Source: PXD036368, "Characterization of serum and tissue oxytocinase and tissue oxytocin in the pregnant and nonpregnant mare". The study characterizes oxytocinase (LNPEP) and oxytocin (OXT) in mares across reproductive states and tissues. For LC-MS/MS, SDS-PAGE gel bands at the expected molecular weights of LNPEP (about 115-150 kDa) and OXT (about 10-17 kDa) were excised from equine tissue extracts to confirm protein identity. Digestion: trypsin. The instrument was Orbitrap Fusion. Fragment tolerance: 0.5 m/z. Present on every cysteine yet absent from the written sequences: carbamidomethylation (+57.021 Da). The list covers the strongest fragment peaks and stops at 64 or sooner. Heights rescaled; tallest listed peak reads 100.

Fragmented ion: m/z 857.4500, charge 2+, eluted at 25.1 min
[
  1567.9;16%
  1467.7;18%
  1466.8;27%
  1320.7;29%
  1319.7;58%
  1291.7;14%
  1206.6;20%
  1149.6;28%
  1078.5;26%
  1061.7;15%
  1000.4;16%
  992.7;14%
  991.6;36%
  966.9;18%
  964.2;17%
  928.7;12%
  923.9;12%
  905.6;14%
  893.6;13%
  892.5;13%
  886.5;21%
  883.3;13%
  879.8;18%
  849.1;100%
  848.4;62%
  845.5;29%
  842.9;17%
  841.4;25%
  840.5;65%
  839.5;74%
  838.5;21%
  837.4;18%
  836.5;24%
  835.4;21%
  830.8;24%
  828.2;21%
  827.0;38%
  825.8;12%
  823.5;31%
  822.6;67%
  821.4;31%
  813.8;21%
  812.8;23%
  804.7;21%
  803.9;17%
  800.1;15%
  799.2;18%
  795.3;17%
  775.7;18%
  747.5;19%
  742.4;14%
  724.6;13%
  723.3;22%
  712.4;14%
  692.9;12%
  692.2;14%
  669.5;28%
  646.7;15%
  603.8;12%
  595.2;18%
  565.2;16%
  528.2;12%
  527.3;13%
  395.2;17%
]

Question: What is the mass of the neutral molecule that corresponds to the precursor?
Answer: (m/z − 1.00728) × 2 = 1712.885 Da.

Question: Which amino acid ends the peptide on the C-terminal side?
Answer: Lysine, K.

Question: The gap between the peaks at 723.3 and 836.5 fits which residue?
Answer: Delta = 113.2; match: leucine or isoleucine (L/I) (residue mass 113.1).

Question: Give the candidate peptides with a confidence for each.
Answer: RANNTTYGLSAGIFTK
P(correct): 0.99
Other possibilities: nothing close

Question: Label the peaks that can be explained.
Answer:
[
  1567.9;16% b15
  1467.7;18% b14 M+1
  1466.8;27% b14
  1320.7;29% b13 M+1
  1319.7;58% b13
  1291.7;14% a13
  1206.6;20% b12
  1149.6;28% b11
  1078.5;26% b10
  1061.7;15% none
  1000.4;16% none
  992.7;14% b9 M+1
  991.6;36% b9
  966.9;18% none
  964.2;17% none
  928.7;12% none
  923.9;12% none
  905.6;14% none
  893.6;13% none
  892.5;13% none
  886.5;21% none
  883.3;13% none
  879.8;18% none
  849.1;100% none
  848.4;62% prec-H2O²⁺
  845.5;29% none
  842.9;17% none
  841.4;25% none
  840.5;65% none
  839.5;74% none
  838.5;21% none
  837.4;18% none
  836.5;24% y8
  835.4;21% none
  830.8;24% none
  828.2;21% none
  827.0;38% none
  825.8;12% none
  823.5;31% none
  822.6;67% none
  821.4;31% b7
  813.8;21% none
  812.8;23% none
  804.7;21% none
  803.9;17% none
  800.1;15% none
  799.2;18% none
  795.3;17% none
  775.7;18% none
  747.5;19% none
  742.4;14% none
  724.6;13% none
  723.3;22% y7
  712.4;14% none
  692.9;12% none
  692.2;14% none
  669.5;28% none
  646.7;15% none
  603.8;12% none
  595.2;18% none
  565.2;16% y5
  528.2;12% none
  527.3;13% none
  395.2;17% y3
]

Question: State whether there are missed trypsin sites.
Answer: The peptide has 1, after R1.

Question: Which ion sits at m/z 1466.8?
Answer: You are looking at b14 at m/z 1466.8, which corresponds to the first 14 residues (RANNTTYGLSAGIF), charge 1+.

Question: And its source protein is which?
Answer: aldehyde dehydrogenase (NAD(+)) (ALDH1A1, A0A3Q2KZJ6), residues 467 to 482.

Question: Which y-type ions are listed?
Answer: y3, y5, y7 and y8.